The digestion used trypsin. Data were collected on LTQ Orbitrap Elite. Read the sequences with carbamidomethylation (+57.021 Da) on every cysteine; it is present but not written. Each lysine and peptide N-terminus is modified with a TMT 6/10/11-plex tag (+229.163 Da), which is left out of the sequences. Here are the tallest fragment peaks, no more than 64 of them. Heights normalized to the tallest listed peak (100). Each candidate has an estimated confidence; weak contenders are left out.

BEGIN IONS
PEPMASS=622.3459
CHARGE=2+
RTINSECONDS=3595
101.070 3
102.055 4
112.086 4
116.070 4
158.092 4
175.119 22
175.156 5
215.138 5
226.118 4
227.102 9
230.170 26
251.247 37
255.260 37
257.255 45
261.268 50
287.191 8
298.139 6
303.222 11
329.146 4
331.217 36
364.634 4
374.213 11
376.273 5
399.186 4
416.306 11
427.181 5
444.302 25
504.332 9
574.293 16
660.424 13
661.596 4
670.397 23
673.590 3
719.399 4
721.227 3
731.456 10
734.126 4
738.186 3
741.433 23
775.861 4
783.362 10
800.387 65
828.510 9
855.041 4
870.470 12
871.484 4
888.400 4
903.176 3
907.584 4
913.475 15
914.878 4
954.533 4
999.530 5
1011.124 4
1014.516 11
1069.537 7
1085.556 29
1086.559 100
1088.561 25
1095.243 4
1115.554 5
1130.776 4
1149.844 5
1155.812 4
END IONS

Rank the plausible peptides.
TIPEAEQAR
Match probability: 0.99
Runners-up: none in contention

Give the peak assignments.
imm. Q 101.070 | imm. E 102.055 | imm. R-NH3 112.086 | y1-NH3 158.092 | y1 175.119 | tag ion 230.170 | internal PEA 298.139 | a1 303.222 | internal AEQ 329.146 | b1 331.217 | y3 374.213 | a2 416.306 | internal PEAE 427.181 | b2 444.302 | y5 574.293 | b4 670.397 | b5 741.433 | y7-NH3 783.362 | y7 800.387 | b6 870.470 | y8 913.475

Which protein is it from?
Collagen, type VI, alpha (MGAL_10B022863, A0A8B6H779), residues 3222 to 3230 (not unique: other genes encoding it, 2).

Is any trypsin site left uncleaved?
No site was missed.

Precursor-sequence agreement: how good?
Theory gives m/z 622.3458; the error is then +0.1 ppm.